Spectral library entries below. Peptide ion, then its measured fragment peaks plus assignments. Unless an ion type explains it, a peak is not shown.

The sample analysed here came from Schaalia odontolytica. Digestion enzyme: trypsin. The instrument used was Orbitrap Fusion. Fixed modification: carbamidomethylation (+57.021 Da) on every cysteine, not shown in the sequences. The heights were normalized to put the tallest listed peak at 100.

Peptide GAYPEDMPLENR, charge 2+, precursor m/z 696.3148
<pre>
    mz 136.076 abund 19 (imm(Y))
    mz 175.119 abund 2 (y1)
    mz 199.108 abund 3 (int. PE-CO)
    mz 227.102 abund 4 (int. PE)
    mz 289.161 abund 3 (y2)
    mz 292.129 abund 1 (b3)
    mz 342.129 abund 10 (int. PED)
    mz 473.168 abund 3 (int. PEDM)
    mz 628.341 abund 34 (y5)
    mz 759.382 abund 21 (y6)
    mz 874.407 abund 29 (y7)
    mz 985.444 abund 5 (y8-H2O)
    mz 1003.451 abund 21 (y8)
    mz 1100.503 abund 100 (y9)
</pre>
Estimated probability: 99%